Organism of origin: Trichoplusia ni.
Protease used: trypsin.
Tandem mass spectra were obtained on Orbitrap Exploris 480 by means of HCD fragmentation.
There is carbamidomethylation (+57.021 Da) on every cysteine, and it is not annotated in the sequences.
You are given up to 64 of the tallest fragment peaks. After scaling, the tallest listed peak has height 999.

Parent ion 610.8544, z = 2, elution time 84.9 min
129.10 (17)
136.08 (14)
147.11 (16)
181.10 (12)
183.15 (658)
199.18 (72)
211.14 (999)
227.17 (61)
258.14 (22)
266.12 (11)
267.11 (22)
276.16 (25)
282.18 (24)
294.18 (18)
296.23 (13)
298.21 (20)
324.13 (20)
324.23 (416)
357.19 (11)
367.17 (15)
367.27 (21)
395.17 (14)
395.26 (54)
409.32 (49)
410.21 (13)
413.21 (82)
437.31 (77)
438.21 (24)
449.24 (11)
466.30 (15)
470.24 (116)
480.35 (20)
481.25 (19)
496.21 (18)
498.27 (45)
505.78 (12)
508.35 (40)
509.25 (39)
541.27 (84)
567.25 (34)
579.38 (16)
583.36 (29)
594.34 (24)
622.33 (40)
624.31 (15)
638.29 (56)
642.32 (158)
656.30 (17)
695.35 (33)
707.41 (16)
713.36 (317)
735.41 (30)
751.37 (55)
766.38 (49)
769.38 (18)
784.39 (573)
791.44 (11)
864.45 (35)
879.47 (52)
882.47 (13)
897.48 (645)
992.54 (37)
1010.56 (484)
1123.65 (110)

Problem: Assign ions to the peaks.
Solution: 129.10 is y1-H2O | 147.11 is y1 | 183.15 is a2 | 199.18 is int. LI-CO | 211.14 is b2 | 227.17 is int. LI | 258.14 is y2-H2O | 266.12 is int. AGH | 267.11 is int. HE | 276.16 is y2 | 296.23 is a3 | 298.21 is int. ILA | 324.13 is int. GHE | 324.23 is b3 | 367.17 is int. TAGH | 395.17 is int. AGHE | 409.32 is a4 | 413.21 is y3 | 437.31 is b4 | 449.24 is y9++ | 470.24 is y4 | 480.35 is a5 | 505.78 is y10++ | 508.35 is b5 | 541.27 is y5 | 579.38 is b6 | 624.31 is y6-H2O | 642.32 is y6 | 695.35 is y7-H2O | 713.36 is y7 | 766.38 is y8-H2O | 784.39 is y8 | 879.47 is y9-H2O | 897.48 is y9 | 992.54 is y10-H2O | 1010.56 is y10 | 1123.65 is y11

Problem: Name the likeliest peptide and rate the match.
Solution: PLILAATAGHEK 0.99

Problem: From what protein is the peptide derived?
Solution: Ankyrin repeat domain-containing protein 17 isoform X1 (LOC113496677, A0A7E5VUF2), residues 1294 to 1305.

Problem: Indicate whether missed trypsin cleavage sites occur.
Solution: Zero missed sites.

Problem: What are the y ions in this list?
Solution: y1, y2, y3, y4, y5, y6, y7, y8, y9, y10 and y11.

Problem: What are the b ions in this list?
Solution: b2, b3, b4, b5 and b6.